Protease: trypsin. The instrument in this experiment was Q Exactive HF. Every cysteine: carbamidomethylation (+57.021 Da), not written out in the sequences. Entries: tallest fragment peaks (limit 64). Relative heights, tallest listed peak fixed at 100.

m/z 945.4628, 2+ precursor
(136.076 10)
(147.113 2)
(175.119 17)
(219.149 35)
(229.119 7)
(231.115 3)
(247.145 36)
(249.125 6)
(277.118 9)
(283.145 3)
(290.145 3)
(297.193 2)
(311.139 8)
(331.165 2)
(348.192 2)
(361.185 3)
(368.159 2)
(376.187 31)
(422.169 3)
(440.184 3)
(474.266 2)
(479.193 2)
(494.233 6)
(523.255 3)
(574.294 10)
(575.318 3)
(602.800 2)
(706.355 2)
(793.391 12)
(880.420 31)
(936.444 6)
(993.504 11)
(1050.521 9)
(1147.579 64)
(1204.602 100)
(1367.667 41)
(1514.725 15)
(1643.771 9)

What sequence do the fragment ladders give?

Precursor neutral mass is 1888.911 Da (m/z 945.4628, charge state 2+).

y fragments, read from the C-terminus, starting with one water and one proton (19.018):
y1 175.119: +156.101 = R
y2 290.145: +115.026 = D
y3 361.185: +71.040 = A
y4 474.266: +113.081 = L/I
y5 575.318: +101.052 = T
y6 706.355: +131.037 = M
y7 793.391: +87.036 = S
y8 880.420: +87.029 = S
y9 993.504: +113.084 = L/I
y10 1050.521: +57.017 = G
y11 1147.579: +97.058 = P
y12 1204.602: +57.023 = G
y13 1367.667: +163.065 = Y
y14 1514.725: +147.058 = F
y15 1643.771: +129.046 = E
From the last y ion up to MH+: 246.15 = maybe F + V; order not shown

b ladder, starting at 1.007 for a proton, read from the N-terminus:
b2 247.145: +246.138 = maybe F + V; order not shown
b3 376.187: +129.042 = E
b4 523.255: +147.068 = F

Combined: [gap 246.138]EFYGPGLSSMTLADR. These steps give only the mass of each gap. Any L could be I.

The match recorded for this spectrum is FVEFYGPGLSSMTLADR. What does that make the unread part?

- FV: calculated 246.137, observed 246.138
The peptide's calculated mass is 1888.903 Da.

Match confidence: 99%
Peaks accounted for: immonium Y 136.076, y1 175.119, a2 219.149, int(VE) 229.119, b2 247.145, int(EF-28) 249.125, int(EF) 277.118, int(FY-28) 283.145, y2 290.145, int(FY) 311.139, a3 348.192, y3 361.185, int(FYG) 368.159, b3 376.187, int(EFY-18) 422.169, int(EFY) 440.184, y4 474.266, b4 523.255, y11^2 574.294, y5 575.318, y12^2 602.800, y6 706.355, y7 793.391, y8 880.420, p-18^2 936.444, y9 993.504, y10 1050.521, y11 1147.579, y12 1204.602, y13 1367.667, y14 1514.725, y15 1643.771